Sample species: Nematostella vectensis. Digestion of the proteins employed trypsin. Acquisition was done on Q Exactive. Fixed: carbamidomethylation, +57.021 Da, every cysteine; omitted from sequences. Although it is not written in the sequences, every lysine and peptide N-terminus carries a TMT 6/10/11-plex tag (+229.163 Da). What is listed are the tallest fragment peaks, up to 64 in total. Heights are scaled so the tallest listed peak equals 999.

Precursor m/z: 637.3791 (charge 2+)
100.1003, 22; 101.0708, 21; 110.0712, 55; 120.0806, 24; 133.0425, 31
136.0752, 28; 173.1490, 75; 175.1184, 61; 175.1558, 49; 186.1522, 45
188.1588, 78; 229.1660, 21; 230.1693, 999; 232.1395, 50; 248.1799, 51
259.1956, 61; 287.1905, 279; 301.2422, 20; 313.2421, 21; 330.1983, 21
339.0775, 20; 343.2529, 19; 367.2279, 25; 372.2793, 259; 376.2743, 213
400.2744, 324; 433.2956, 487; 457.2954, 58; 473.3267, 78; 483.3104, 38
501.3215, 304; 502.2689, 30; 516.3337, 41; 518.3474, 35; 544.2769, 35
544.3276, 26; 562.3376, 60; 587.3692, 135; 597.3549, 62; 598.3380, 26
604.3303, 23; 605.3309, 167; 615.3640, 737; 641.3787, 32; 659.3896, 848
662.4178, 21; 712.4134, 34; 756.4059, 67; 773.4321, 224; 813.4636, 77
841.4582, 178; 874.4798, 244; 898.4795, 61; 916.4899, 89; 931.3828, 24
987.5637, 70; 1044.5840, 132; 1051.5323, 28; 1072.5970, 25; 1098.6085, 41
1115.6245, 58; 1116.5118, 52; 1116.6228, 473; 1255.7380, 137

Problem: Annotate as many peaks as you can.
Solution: 230.1693: tag ion | 259.1956: a1 | 287.1905: b1 | 330.1983: y4^2 | 372.2793: a2 | 376.2743: y1 | 400.2744: b2 | 433.2956: y2 | 473.3267: a3 | 483.3104: b3-H2O | 501.3215: b3 | 544.3276: y3-H2O | 562.3376: y3 | 587.3692: a4 | 597.3549: b4-H2O | 598.3380: b4-NH3 | 615.3640: b4 | 641.3787: y4-H2O | 659.3896: y4 | 712.4134: b5 | 756.4059: y5-NH3 | 773.4321: y5 | 813.4636: a6 | 841.4582: b6 | 874.4798: y6 | 898.4795: b7 | 987.5637: y7

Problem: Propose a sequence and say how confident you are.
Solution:
- GLTNPEGK | high, 99%

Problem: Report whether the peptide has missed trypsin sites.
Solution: No site was missed.

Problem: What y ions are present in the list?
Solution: y1, y2, y3, y4, y5, y6 and y7.

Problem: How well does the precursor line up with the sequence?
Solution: The m/z should be 637.3794 in theory, so the error is -0.5 ppm.